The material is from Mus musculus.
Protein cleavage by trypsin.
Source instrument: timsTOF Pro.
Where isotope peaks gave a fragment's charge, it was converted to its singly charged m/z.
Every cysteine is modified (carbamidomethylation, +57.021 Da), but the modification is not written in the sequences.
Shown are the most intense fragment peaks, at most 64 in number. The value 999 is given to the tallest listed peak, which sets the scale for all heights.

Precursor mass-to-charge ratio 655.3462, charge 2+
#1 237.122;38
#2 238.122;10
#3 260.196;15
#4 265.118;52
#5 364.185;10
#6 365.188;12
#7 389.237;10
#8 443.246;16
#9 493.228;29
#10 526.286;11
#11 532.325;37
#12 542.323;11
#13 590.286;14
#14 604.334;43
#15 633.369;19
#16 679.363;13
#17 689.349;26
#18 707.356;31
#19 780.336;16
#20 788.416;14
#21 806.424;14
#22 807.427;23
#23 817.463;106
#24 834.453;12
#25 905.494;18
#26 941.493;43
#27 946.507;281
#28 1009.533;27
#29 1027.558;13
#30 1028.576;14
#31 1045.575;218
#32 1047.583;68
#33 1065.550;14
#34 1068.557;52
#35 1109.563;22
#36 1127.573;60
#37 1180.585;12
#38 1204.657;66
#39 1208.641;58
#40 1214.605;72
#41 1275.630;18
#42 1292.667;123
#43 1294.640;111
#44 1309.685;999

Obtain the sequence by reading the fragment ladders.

From precursor m/z 655.3462 and charge 2+, the neutral mass comes to 1308.678 Da.

y ions read from the C-terminal end; the starting point is water plus a proton (19.018):
y2 260.196: +241.178 = perhaps K + L/I (order unknown)
y3 389.237: +129.041 = E
y(n) 817.463: +428.226 = an unassigned stretch
y(n) 946.507: +129.044 = E
y(n) 1045.575: +99.068 = V
y(n) 1208.641: +163.066 = Y
From the end of the y ladder to the whole peptide (MH+): 101.04 = T

In the b series, reading runs from the N-terminus and begins at a proton (1.007):
b2 265.118: +264.111 = perhaps T + Y (order unknown)
b3 364.185: +99.067 = V
b4 493.228: +129.043 = E
b(n) 707.356: +214.128 = perhaps L/I + T (order unknown)
b(n) 806.424: +99.068 = V

The complement of y 389.237 lies 115.03 from b 806.424: D

These singly charged ions give only part of the sequence: TYVE<gap 214.128>VDE<gap 241.178>.

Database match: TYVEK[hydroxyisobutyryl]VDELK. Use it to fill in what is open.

K[hydroxyisobutyryl] weighs 214.132, for the gap of 214.128.
LK weighs 241.179, for the gap of 241.178.
Calculated mass 1308.681 Da; observed 1308.678 Da.

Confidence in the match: highly likely, 90%
Ion assignments: 237.122: a2 | 260.196: y2 | 265.118: b2 | 364.185: b3 | 389.237: y3 | 443.246: internal VEK[hydroxyisobutyryl] | 493.228: b4 | 679.363: a5 | 689.349: b5-H2O | 707.356: b5 | 788.416: b6-H2O | 806.424: b6 | 817.463: y6 | 946.507: y7 | 1027.558: y8-H2O | 1045.575: y8 | 1208.641: y9 | 1309.685: p